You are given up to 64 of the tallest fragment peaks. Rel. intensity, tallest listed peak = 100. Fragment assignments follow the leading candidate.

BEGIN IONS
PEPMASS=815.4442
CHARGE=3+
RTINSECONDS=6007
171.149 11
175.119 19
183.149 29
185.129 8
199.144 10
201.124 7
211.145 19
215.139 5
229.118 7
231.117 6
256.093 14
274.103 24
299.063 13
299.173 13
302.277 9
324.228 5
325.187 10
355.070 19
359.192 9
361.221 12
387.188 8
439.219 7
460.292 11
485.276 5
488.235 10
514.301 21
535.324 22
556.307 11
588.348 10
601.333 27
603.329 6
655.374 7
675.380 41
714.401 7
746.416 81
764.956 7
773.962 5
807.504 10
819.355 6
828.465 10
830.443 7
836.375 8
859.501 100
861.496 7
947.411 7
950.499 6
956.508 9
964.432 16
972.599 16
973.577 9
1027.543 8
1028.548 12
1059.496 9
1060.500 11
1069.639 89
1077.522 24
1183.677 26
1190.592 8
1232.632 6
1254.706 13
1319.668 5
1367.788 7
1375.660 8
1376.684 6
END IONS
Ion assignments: 175.119 y1 | 361.221 y3 | 460.292 y4 | 588.348 y5 | 675.380 y6 | 746.416 y7 | 859.501 y8 | 972.599 y9 | 1069.639 y10 | 535.324 y10²⁺ | 1183.677 y11 | 1254.706 y12 | 1367.788 y13 | 274.103 b3 | 387.188 b4 | 488.235 b5 | 836.375 b8 | 964.432 b10 | 1077.522 b11 | 1190.592 b12 | 256.093 b3-H2O | 819.355 b8-NH3 | 947.411 b10-NH3 | 1059.496 b11-H2O | 1060.500 b11-NH3 | 359.192 a4 | 183.149 internal PI-CO | 185.129 internal LA | 201.124 internal DL-CO | 211.145 internal PI | 215.139 internal LT | 229.118 internal DL | 299.173 internal LAN | 324.228 internal PIL | 325.187 internal NPI
Top hit: ASDLTSNFAGILANPILASQVSVR
Certainty: firm
PTMs: none
Calculated mass: 2443.3071 Da
Cleavages seen: 17 of 23
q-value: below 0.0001

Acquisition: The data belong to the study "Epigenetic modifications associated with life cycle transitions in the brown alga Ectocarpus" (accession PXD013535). Sample: Ectocarpus siliculosus. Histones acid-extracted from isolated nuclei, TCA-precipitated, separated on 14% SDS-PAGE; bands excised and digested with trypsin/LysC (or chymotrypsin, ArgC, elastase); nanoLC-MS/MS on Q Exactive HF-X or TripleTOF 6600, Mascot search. Sample details: strain: Ec32; material: histones from isolated nuclei; extract: acid-extracted histones, SDS-PAGE gel band, protease digest. Digest: trypsin. Data were collected with HCD fragmentation on Q Exactive HF-X.